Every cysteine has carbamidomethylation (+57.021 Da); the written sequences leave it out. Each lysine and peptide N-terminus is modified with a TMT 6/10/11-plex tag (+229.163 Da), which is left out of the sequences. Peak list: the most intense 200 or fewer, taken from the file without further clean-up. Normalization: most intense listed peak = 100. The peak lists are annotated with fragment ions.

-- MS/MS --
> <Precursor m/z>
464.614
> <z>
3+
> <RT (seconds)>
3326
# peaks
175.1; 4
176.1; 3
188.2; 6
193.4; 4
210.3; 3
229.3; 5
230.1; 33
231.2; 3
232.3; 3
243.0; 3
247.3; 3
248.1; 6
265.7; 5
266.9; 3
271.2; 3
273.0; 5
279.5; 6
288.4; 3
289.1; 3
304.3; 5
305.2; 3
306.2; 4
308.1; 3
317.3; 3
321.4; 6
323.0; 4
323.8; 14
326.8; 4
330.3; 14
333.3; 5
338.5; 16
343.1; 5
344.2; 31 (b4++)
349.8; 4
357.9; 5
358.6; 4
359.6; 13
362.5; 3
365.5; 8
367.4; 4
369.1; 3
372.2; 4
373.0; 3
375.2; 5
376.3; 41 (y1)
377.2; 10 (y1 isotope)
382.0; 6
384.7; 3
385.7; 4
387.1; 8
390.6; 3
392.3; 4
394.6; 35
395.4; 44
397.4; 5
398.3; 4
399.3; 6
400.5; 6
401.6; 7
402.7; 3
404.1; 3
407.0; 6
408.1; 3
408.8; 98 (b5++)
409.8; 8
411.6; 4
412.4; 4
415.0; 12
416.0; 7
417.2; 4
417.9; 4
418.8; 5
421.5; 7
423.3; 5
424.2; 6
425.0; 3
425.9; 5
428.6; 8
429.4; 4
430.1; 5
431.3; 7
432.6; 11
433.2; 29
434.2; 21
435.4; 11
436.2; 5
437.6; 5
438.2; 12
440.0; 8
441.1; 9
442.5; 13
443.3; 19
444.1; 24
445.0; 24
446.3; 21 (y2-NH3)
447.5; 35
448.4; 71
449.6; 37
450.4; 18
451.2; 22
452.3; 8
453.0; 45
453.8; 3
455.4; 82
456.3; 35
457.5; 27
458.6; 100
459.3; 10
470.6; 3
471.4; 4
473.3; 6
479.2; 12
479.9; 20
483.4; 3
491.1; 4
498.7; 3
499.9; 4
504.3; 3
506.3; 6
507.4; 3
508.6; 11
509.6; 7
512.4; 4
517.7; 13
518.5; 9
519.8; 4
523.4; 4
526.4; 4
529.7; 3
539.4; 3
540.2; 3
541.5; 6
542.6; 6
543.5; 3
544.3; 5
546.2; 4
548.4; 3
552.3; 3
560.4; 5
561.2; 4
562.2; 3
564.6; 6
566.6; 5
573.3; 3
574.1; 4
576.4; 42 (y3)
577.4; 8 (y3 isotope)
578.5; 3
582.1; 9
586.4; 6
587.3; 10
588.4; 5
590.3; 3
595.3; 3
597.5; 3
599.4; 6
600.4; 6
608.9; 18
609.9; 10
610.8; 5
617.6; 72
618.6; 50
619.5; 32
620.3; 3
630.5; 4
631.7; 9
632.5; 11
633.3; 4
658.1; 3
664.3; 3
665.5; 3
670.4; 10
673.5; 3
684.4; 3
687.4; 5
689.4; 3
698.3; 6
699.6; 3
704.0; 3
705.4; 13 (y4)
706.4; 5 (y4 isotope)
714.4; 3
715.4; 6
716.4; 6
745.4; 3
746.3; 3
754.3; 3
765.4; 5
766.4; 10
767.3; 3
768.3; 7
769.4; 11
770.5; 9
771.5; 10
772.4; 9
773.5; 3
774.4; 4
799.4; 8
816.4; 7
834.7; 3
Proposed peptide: RATEEISK (0.90)
Mods: only the fixed ones
Molecular formula: C54[13C]8H108N14[15N]2O19
Calculated monoisotopic mass: 1390.8186 Da
Matched intensity: 13%
Taxon: Homo sapiens
Residues whose order the peaks leave open: R1-E4, I6-S7

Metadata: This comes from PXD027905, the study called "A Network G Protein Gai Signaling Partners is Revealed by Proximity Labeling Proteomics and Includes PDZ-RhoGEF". Organism(s): Homo sapiens. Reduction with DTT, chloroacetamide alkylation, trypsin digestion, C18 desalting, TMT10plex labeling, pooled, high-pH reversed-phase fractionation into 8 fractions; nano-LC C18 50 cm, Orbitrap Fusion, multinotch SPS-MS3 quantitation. Protease used: trypsin. Instrument: Orbitrap Fusion (fragmentation by CID). Fragment masses are of low resolution, good to about 0.5 m/z.